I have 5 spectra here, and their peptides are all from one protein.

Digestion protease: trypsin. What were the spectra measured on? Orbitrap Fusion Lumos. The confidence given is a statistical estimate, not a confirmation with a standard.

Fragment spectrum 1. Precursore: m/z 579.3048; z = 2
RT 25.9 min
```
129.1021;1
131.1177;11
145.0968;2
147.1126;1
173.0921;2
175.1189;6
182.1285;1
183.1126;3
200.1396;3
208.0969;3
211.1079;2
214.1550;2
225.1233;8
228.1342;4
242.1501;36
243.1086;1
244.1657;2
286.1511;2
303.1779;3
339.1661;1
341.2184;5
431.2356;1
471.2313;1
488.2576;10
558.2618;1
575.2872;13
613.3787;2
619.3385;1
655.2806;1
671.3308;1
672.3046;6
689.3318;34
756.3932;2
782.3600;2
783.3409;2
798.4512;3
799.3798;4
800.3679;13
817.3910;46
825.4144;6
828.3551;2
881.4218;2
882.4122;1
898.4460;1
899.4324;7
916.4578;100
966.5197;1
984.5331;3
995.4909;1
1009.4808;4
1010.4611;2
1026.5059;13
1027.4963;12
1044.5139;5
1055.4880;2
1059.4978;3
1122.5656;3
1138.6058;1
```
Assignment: IQVQNSGQQR, 99%
Peak annotations: y_1 (175.1189); int(QV-CO) (200.1396); a_2 (214.1550); b_2-NH3 (225.1233); int(QV) (228.1342); b_2 (242.1501); int(QN) (243.1086); y_2-NH3 (286.1511); y_2 (303.1779); b_3 (341.2184); y_3 (431.2356); y_4-NH3 (471.2313); y_4 (488.2576); y_5-NH3 (558.2618); y_5 (575.2872); y_6-NH3 (672.3046); y_6 (689.3318); y_7-H2O (799.3798); y_7-NH3 (800.3679); y_7 (817.3910); y_8-H2O (898.4460); y_8-NH3 (899.4324); y_8 (916.4578); y_9-H2O (1026.5059); y_9-NH3 (1027.4963); y_9 (1044.5139)

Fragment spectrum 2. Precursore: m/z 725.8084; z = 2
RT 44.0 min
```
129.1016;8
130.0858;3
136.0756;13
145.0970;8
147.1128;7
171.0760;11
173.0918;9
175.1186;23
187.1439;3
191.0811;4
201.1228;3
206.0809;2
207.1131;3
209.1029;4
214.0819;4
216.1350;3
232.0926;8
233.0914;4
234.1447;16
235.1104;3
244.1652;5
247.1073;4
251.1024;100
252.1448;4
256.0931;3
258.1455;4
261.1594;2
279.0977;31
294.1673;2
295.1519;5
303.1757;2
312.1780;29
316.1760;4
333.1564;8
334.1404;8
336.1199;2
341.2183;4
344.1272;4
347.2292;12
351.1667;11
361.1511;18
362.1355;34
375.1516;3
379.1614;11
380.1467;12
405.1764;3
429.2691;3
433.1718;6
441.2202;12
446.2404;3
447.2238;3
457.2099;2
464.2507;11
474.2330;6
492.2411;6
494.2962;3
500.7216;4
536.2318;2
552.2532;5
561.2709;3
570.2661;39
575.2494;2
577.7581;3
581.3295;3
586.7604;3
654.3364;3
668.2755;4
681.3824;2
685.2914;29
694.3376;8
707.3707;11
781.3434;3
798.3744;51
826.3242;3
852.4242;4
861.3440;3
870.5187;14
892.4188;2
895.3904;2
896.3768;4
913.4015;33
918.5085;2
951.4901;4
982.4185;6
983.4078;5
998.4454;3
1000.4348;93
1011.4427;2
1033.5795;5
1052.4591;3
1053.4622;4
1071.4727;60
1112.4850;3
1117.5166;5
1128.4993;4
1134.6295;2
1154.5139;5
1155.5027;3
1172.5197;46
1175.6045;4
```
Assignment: DYTASDLDEEHR, 99%
Peak annotations: imm(Y) (136.0756); int(TA-CO) (145.0970); int(TA) (173.0918); y_1 (175.1186); a_2 (251.1024); b_2 (279.0977); y_2-H2O (294.1673); y_2-NH3 (295.1519); y_2 (312.1780); b_3-H2O (362.1355); int(TASD) (375.1516); b_3 (380.1467); b_4-H2O (433.1718); y_3 (441.2202); y_7 2+ (457.2099); y_8 2+ (500.7216); y_4-H2O (552.2532); y_4 (570.2661); y_10-H2O 2+ (577.7581); y_10 2+ (586.7604); y_5 (685.2914); y_6-NH3 (781.3434); y_6 (798.3744); y_7-H2O (895.3904); y_7-NH3 (896.3768); y_7 (913.4015); y_8-H2O (982.4185); y_8-NH3 (983.4078); y_8 (1000.4348); y_9-H2O (1053.4622); y_9 (1071.4727); y_10-H2O (1154.5139); y_10-NH3 (1155.5027); y_10 (1172.5197)

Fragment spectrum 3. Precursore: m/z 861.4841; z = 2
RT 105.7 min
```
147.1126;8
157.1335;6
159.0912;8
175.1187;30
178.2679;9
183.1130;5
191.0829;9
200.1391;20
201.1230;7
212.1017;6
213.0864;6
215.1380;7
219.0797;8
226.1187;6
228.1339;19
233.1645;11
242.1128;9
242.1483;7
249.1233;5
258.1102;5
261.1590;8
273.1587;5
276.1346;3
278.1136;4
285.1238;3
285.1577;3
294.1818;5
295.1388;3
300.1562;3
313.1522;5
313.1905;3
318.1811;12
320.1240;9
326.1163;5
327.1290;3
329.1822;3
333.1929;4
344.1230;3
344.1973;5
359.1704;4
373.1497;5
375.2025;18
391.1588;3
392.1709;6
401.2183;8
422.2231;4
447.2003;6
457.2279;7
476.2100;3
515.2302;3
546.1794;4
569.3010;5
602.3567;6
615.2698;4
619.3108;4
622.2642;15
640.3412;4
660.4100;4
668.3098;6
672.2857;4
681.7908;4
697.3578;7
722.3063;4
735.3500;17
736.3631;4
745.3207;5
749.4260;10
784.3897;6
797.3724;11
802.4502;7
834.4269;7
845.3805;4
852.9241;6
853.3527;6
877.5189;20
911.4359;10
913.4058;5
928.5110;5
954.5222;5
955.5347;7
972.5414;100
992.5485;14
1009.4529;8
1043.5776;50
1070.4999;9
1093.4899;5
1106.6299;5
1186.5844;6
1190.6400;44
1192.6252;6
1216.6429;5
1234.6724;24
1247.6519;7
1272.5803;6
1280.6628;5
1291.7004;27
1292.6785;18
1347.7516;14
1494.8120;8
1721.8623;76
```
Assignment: NLFIELDKFTVNLR, 99%
Peak annotations: y_1 (175.1187); a_2 (200.1391); b_2 (228.1339); b_3 (375.2025); y_5 (602.3567); y_6 (749.4260); y_7 (877.5189); b_8-H2O (955.5347); y_8 (992.5485); y_10-H2O (1216.6429); y_10 (1234.6724); y_11 (1347.7516); y_12 (1494.8120)

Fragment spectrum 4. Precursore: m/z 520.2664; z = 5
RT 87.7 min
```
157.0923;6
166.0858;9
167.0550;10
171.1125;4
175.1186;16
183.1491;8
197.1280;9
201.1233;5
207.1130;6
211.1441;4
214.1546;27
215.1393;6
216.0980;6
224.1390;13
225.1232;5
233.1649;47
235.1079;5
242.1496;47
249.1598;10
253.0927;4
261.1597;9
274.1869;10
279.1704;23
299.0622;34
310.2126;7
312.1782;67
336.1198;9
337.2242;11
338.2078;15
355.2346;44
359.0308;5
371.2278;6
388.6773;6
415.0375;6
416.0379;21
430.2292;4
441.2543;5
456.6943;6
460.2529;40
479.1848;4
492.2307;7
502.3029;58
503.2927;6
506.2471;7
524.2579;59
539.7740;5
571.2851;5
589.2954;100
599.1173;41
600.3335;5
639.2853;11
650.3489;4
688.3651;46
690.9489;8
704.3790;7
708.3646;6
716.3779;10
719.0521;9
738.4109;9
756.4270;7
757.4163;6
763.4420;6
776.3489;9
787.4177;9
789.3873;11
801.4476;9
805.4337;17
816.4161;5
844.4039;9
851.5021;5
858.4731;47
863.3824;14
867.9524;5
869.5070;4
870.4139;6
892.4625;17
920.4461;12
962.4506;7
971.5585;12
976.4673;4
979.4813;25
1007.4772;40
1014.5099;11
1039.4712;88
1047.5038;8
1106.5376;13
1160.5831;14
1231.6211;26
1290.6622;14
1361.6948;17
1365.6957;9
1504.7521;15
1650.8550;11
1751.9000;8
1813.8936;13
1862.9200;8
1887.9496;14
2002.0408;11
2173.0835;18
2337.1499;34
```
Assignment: FLYGDLHNIGHVAIALSHDPDHR, 99%
Peak annotations: y_1 (175.1186); a_2 (233.1649); b_2 (261.1597); y_2 (312.1782); int(YGD) (336.1198); int(VAIA) (355.2346); y_6 2+ (388.6773); y_4-H2O (506.2471); y_4 (524.2579); y_5 (639.2853); y_6 (776.3489); y_7 (863.3824); y_8 (976.4673); y_9 (1047.5038); y_10 (1160.5831); y_11 (1231.6211); y_16 (1751.9000); y_18 (2002.0408); y_21 (2337.1499)
Likely also present: GVLTSQLGLVEGEVR (3+), giving y_2 (274.1869); b_4 (371.2278); y_4 (460.2529); y_5 (589.2954); y_6 (688.3651); b_8 (756.4270); y_7 (801.4476); y_8 (858.4731); b_9 (869.5070); y_9 (971.5585)

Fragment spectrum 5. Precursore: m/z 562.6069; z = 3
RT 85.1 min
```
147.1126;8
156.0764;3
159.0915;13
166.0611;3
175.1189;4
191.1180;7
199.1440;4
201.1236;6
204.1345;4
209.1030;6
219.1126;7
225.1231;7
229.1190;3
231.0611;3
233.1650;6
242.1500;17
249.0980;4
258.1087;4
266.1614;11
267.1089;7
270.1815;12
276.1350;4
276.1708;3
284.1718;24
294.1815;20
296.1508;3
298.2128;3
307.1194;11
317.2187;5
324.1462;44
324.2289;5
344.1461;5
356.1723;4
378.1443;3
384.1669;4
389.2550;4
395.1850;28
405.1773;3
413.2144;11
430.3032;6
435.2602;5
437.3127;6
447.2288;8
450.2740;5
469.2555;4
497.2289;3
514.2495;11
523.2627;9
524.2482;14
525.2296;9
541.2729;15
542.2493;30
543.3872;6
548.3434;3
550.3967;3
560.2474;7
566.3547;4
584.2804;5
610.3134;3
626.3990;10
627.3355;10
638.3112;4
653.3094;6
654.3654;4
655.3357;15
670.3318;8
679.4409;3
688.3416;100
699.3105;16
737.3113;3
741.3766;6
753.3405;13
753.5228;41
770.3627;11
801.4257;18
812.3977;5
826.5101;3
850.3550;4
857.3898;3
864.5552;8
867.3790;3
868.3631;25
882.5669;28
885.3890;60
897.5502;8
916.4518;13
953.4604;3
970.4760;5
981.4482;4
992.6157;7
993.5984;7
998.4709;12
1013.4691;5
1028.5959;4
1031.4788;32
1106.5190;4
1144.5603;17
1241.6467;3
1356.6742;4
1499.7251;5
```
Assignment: WHAFIDDIFQEHK, 99%
Peak annotations: y_1 (147.1126); imm(W) (159.0915); int(AF-CO) (191.1180); int(ID-CO) (201.1236); int(HA) (209.1030); int(AF) (219.1126); int(ID) (229.1190); int(DD) (231.0611); int(EH-H2O) (249.0980); int(QE) (258.1087); y_2-H2O (266.1614); int(EH) (267.1089); int(FQ) (276.1350); y_2 (284.1718); a_2 (296.1508); b_2 (324.1462); int(IDD) (344.1461); int(HAF) (356.1723); b_3 (395.1850); int(FQE) (405.1773); y_3 (413.2144); int(HAFI) (469.2555); y_4-H2O (523.2627); y_4 (541.2729); b_4 (542.2493); a_5 (627.3355); b_5 (655.3357); y_5-H2O (670.3318); y_5 (688.3416); b_6 (770.3627); y_6 (801.4257); a_7 (857.3898); b_7-H2O (867.3790); b_7 (885.3890); y_7 (916.4518); a_8 (970.4760); b_8 (998.4709); y_8-H2O (1013.4691); y_8 (1031.4788); y_9 (1144.5603); y_12 (1499.7251)

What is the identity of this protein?
Tyrosinase copper-binding domain-containing protein (g.24547, A0A1B6ERM2, Cuerna arida).

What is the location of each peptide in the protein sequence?
DYTASDLDEEHR (93-104), FLYGDLHNIGHVAIALSHDPDHR (268-290), WHAFIDDIFQEHK (313-325), IQVQNSGQQR (397-406), NLFIELDKFTVNLR (432-445).

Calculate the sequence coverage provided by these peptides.
The peptides cover 72 of the 604 residues, i.e. 12%.